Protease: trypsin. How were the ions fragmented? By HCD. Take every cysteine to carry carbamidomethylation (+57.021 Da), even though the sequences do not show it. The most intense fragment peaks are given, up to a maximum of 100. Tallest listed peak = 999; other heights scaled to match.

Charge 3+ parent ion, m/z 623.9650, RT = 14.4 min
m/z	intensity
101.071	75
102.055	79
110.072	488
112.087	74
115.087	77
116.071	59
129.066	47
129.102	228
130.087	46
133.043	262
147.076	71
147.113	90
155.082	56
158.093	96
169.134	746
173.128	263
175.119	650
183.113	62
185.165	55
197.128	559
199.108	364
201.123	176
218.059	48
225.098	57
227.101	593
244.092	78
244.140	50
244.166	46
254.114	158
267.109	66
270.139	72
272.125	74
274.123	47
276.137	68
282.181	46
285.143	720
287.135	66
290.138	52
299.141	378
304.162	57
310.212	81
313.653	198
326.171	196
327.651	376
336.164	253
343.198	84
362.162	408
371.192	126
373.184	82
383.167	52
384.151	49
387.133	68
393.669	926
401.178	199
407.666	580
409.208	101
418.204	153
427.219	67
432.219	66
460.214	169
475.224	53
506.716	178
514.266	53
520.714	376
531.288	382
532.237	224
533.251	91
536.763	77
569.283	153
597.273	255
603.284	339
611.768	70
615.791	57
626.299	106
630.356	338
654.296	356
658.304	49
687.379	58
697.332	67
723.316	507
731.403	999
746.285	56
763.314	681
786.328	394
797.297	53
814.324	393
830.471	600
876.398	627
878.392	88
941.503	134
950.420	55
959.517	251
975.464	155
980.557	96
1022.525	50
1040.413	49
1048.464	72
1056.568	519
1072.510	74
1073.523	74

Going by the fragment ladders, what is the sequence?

For precursor m/z 623.9650 and charge 3+: neutral mass 1868.873 Da.

y ladder, read from the C-terminal end, beginning with water plus a proton (19.018):
y1 175.119: +156.101 = R
y2 304.162: +129.043 = E
y3 418.204: +114.042 = N
y4 531.288: +113.084 = L/I
y5 630.356: +99.068 = V
y6 731.403: +101.047 = T
y7 830.471: +99.068 = V
y8 959.517: +129.046 = E
y9 1056.568: +97.051 = P
The gap from the last y ion to the whole peptide (MH+) is 813.31, which corresponds to a gap, not read here

From the N-terminus, the b series, with one proton (1.007) as its origin:
b2 244.140: +243.133 = a gap that could be D + K, or R + S
b3 373.184: +129.044 = E
b4 460.214: +87.030 = S
b5 597.273: +137.059 = H
b6 654.296: +57.023 = G
b7 814.324: +160.028 = C(+57.02)
b9 1040.413: +226.089 = a gap that could be E + P

These steps get as far as [243.133 Da]ESHGCPEVTVLNER, leaving the gaps open. Each L may be isoleucine.

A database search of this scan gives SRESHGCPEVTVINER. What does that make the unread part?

The gap of 243.133 is SR, calculated 243.133.
Its calculated mass is 1868.880 Da, and the precursor gives 1868.873.

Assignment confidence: 0.99
Fragment matches:
  102.06 immonium E
  110.07 immonium H
  112.09 immonium R-NH3
  133.04 immonium C(cam)
  158.09 y1-NH3
  175.12 y1
  244.14 b2
  287.14 y2-NH3
  290.14 b5-H2O 2+
  299.14 b5 2+
  304.16 y2
  326.17 internal PEV
  327.65 b6 2+
  373.18 b3
  387.13 internal CPE
  401.18 y3-NH3
  407.67 b7 2+
  418.20 y3
  427.22 internal PEVT
  432.22 a4
  460.21 b4
  514.27 y4-NH3
  520.71 b9 2+
  531.29 y4
  569.28 a5
  597.27 b5
  611.77 b11-H2O 2+
  626.30 a6
  630.36 y5
  654.30 b6
  697.33 y12-NH3 2+
  731.40 y6
  786.33 a7
  797.30 b7-NH3
  814.32 b7
  830.47 y7
  941.50 y8-H2O
  959.52 y8
  1040.41 b9
  1056.57 y9